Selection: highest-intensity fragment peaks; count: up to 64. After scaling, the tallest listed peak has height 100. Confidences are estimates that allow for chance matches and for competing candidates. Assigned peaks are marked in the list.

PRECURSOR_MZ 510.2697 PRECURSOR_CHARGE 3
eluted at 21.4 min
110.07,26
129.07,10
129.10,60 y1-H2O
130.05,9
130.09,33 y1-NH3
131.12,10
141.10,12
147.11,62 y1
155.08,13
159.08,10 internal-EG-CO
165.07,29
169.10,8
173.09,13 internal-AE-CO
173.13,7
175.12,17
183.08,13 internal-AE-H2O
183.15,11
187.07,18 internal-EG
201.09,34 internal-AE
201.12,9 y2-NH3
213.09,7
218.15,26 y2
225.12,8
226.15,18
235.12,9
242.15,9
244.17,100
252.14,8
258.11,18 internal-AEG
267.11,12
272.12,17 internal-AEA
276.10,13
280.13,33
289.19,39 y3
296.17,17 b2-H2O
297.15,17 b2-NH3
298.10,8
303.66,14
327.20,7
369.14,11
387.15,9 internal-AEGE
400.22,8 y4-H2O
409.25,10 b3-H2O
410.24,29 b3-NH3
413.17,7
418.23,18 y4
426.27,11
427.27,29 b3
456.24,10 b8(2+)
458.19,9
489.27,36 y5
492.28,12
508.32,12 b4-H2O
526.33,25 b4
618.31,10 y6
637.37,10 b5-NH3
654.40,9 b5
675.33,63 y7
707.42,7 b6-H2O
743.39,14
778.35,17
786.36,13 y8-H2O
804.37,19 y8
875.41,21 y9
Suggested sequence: QK(cam)IVQAEGEAEAAK [likely, 70%]

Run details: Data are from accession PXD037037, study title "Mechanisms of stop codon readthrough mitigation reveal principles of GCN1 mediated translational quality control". Species in the dataset: Caenorhabditis elegans and Homo sapiens. Enzyme used for proteolysis: trypsin. The fragmentation method was HCD, and the measurements were made on Q Exactive HF.